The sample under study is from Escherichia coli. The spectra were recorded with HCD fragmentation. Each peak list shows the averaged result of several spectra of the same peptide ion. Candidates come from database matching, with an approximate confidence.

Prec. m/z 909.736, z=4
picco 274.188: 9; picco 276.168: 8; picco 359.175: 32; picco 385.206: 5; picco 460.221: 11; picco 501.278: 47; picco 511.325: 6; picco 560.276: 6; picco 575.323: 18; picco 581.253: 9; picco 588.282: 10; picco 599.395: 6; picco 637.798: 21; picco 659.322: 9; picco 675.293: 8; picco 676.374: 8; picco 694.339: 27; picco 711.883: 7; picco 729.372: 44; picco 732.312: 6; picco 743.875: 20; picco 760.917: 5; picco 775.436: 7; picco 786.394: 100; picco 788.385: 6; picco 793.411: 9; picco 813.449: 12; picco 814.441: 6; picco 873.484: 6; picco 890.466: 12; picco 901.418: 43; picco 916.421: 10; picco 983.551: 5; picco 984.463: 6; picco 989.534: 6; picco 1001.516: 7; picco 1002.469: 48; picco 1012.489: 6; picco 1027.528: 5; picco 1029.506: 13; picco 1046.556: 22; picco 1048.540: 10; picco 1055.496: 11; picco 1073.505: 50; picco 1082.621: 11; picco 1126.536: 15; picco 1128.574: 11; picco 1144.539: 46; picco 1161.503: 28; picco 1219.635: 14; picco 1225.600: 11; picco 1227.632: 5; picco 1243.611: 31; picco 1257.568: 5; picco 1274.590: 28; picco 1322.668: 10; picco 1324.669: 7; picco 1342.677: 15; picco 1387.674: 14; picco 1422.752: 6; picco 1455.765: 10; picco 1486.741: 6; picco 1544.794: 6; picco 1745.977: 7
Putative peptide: ITLQN[Deamidated]GKLNVPENPIIPYIEGDGIGVDVTPAM[Oxidation]LK 75%; or ITLQNGKLN[Deamidated]VPENPIIPYIEGDGIGVDVTPAM[Oxidation]LK 15%
Localization is not certain.
Protein: Isocitrate dehydrogenase [NADP] (icd, P08200)
Protein's organism: Escherichia coli
Explained peaks, assuming the first: 511.325 y5-CH4SO | 575.323 y5 | 676.374 y6 | 711.883 b13++ | 775.436 y7 | 890.466 y8 | 983.551 b9 | 989.534 y9 | 1046.556 y10 | 1082.621 b10 | 1422.752 b13 | 1745.977 b16